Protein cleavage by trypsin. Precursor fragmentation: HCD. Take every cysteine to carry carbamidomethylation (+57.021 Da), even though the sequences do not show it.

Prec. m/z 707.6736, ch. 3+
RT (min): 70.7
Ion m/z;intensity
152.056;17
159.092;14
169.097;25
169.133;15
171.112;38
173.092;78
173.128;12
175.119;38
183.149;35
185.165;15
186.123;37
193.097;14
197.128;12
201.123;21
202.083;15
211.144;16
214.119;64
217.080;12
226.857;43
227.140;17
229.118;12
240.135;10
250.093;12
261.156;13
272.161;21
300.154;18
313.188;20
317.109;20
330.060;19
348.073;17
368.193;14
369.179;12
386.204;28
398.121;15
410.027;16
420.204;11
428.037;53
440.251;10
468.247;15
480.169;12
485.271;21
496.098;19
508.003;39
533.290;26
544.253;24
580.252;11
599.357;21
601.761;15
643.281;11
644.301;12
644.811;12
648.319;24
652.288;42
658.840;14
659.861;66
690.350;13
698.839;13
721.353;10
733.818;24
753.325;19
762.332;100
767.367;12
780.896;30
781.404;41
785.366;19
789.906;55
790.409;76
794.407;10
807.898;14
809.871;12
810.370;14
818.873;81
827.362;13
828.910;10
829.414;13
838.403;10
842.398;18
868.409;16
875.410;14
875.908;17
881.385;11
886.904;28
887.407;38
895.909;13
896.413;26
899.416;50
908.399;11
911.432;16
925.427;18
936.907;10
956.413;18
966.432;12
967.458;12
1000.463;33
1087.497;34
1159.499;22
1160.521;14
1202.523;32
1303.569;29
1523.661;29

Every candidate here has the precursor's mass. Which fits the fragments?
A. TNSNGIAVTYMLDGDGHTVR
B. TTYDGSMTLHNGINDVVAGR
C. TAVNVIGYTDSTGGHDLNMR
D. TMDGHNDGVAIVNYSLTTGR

It's C: TAVNVIGYTDSTGGHDLNMR.

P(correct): 0.99
Marked peaks:
- y14(2+), 762.332
- y15(2+), 818.873
- b2, 173.092
- y8, 899.416
- y12(2+), 652.288
- y1, 175.119
- y10, 1087.497
- y9, 1000.463
- y11, 1202.523
- y12, 1303.569
- y14, 1523.661
- b4, 386.204
- y4, 533.290
- y13(2+), 733.818
- y5, 648.319
- y10(2+), 544.253
- b3, 272.161
- b5, 485.271
- int. VNV, 313.188
- y6, 785.366
- y14-H2O(2+), 753.325
- y17(2+), 925.427
- y7, 842.398
- y16(2+), 868.409
- b5-NH3, 468.247
- y11(2+), 601.761
- y15-H2O(2+) isotope, 810.370
- b4-H2O, 368.193
- y15-H2O(2+), 809.871
- b4-NH3, 369.179
- y6-H2O, 767.367
- y12-H2O(2+), 643.281
- y3, 420.204